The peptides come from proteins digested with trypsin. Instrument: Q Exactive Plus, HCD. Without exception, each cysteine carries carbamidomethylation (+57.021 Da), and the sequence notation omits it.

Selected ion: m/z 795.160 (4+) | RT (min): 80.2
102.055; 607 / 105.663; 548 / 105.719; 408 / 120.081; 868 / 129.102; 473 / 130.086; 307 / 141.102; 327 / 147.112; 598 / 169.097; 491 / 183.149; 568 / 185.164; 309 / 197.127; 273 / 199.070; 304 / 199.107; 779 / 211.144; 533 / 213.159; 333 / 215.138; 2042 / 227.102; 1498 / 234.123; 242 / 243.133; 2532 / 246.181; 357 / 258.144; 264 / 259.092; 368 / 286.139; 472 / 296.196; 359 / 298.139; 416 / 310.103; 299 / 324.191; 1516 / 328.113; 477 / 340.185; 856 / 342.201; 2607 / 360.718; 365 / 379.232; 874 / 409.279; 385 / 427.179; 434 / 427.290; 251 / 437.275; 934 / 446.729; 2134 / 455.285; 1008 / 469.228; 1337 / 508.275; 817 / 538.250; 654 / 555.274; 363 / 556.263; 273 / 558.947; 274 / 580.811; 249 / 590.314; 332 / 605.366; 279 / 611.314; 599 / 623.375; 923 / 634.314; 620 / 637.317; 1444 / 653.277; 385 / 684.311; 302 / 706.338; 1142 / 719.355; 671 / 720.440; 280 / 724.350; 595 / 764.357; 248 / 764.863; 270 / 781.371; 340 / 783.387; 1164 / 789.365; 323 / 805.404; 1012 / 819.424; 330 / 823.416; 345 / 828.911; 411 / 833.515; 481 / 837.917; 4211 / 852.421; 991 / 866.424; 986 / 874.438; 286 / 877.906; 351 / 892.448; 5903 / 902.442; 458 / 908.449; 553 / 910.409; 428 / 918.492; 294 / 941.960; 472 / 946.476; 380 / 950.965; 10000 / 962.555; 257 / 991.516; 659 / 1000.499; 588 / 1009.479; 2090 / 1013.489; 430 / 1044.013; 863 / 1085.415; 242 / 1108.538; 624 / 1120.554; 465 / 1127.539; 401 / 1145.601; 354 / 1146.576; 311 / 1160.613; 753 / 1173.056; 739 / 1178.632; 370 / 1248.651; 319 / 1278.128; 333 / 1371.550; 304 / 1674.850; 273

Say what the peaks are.
y1 +K: 147.11
y5: 611.31
y8 +PPS: 892.45
y8++: 446.73
y9 +V: 991.52
y10 +E: 1120.55
y11 +K: 1248.65
y15++: 837.92
y15+++: 558.95
y16++ +E: 902.44
y17++ +P: 950.97
y17+++: 634.31
y18++ +V: 1000.50
y19++ +S: 1044.01
y20++ +E: 1108.54
y21++ +E: 1173.06
y23++ +PI: 1278.13
y23+++: 852.42
y25+++ +PA: 908.45
b2 +EI: 243.13
b3 +V: 342.20
b4 +L: 455.29
b6 +PA: 623.38
b8 +PI: 833.52
b9 +E: 962.56
b11 +ES: 1178.63
y1-H2O: 129.10
y1-NH3: 130.09
y2-H2O: 258.14
y8-H2O: 874.44
y15-H2O++: 828.91
y17-H2O++: 941.96
b3-H2O: 324.19
b4-H2O: 437.28
b6-H2O: 605.37
b11-H2O: 1160.61
a1: 102.06
a2: 215.14
a4: 427.29
int(PA-CO): 141.10
int(PA): 169.10
int(LP-CO): 183.15
int(IV-CO): 185.16
int(VP): 197.13
int(PT): 199.11
int(LP): 211.14
int(IV): 213.16
int(PE): 227.10
int(EE): 259.09
int(PEA): 298.14
int(PIE): 340.19
int(LPAP): 379.23
int(EPEA): 427.18
int(PIEE): 469.23
int(PAPIE): 508.28
int(PEAEK): 555.27
int(PIEES): 556.26
int(PAPIEE): 637.32
int(PEPEAE): 653.28

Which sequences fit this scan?
#1 EIVLPAPIEESVPEPEAEKEVPPSPTHEK [very high]
Probable second peptide in the scan: DGLMATHDEDTANFFENTEVK [z=3] - y2 246.18, b3 286.14, y5 590.31, y6 719.36, y7 866.42, y8 1013.49, b10 1085.42, y9 1127.54, b13 1371.55